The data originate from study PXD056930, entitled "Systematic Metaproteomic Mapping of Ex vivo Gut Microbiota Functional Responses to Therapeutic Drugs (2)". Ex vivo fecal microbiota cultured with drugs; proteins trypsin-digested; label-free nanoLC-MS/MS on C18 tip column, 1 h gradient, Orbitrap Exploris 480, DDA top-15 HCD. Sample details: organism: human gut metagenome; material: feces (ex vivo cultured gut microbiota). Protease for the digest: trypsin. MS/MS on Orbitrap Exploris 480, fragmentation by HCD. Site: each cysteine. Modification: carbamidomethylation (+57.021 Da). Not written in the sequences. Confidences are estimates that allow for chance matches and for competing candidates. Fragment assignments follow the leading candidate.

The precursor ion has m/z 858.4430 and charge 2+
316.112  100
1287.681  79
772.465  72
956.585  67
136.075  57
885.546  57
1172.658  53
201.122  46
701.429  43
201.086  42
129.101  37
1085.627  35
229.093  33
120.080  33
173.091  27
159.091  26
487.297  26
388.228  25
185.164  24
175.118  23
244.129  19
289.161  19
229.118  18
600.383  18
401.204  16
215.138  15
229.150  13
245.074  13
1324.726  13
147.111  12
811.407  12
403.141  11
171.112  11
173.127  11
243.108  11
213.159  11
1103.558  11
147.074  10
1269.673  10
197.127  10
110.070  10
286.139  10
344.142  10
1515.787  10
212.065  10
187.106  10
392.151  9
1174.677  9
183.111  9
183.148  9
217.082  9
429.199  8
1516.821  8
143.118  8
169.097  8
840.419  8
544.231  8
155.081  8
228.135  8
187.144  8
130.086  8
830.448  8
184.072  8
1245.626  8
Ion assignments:
173.091: a2+
175.118: y1+
185.164: internal LV-CO
187.144: internal TL-CO
197.127: internal TL-H2O
201.086: b2+
201.122: internal DI-CO
213.159: internal LV
215.138: internal TL
217.082: internal SE
229.118: internal DI
245.074: internal ED
289.161: y2+
316.112: b3+
344.142: internal DID
388.228: y3+
401.204: a4+
403.141: internal DSEA
429.199: b4+
487.297: y4+
600.383: y5+
701.429: y6+
772.465: y7+
885.546: y8+
956.585: y9+
1085.627: y10+
1172.658: y11+
1269.673: y12-H2O+
1287.681: y12+
1515.787: y14+
Leading candidate: AEDIDSEALATLVVNR
ID confidence: 99%
Mods: none
Calculated mass: 1714.8737 Da
Matched intensity: 66%
Bonds covered: 14 of 15
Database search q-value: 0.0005
Termini: one end was not made by the enzyme